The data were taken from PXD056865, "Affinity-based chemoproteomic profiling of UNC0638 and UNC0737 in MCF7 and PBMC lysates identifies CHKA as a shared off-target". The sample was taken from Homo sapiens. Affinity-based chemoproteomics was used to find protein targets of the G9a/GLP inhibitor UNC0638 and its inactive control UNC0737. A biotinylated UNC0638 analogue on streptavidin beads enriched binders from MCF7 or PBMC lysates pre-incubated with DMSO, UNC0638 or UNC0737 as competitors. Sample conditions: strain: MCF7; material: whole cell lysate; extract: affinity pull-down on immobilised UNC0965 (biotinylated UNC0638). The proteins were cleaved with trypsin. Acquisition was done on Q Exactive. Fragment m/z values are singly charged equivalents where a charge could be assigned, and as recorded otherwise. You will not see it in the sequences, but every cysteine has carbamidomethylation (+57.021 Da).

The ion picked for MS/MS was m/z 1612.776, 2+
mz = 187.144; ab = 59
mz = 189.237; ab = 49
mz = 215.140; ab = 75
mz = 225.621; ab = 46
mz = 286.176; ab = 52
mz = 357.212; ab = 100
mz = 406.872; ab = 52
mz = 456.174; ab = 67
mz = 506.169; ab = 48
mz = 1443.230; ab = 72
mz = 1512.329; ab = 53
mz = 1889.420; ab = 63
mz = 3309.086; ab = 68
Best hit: TLAALPDQDSFYDVTDALEQQGMEALVQR
Confidence in the match: tentative, 60%
Next best: anything else [tentative, 40%]
Annotated peaks:
* 187.144 = a2+
* 215.140 = b2+
* 286.176 = b3+
* 357.212 = b4+
* 456.174 = int(PDQD)